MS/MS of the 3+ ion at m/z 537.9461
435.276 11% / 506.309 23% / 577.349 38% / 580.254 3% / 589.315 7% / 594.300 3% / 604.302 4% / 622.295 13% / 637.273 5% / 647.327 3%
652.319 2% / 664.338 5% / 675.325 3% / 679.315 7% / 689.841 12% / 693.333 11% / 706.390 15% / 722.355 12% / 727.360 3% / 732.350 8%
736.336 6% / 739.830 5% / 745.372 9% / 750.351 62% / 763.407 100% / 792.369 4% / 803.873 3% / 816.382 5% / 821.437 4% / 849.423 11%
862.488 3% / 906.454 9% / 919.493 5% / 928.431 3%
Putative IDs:
1) IGHGEGAAGVGEAALFR (prob. 99%)
PTMs: none
Elemental formula: C70H110N22O22
Error: -0.0 ppm
Cleavages seen: 8 of 16
Order taken from the database: I1-A7, L15-R17
Marked peaks: 435.276 (y3) | 506.309 (y4) | 577.349 (y5) | 706.390 (y6) | 763.407 (y7) | 862.488 (y8) | 919.493 (y9) | 622.295 (b7) | 693.333 (b8) | 750.351 (b9) | 849.423 (b10) | 906.454 (b11) | 675.325 (b8-H2O) | 732.350 (b9-H2O) | 594.300 (a7) | 722.355 (a9)

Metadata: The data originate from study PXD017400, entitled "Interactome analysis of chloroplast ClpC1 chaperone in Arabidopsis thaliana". The sample was taken from Arabidopsis thaliana. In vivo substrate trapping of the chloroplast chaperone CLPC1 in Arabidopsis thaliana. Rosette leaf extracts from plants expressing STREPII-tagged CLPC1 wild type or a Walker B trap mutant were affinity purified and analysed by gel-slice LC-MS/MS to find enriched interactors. The proteins had been digested by trypsin. Tandem mass spectra were obtained on Q Exactive.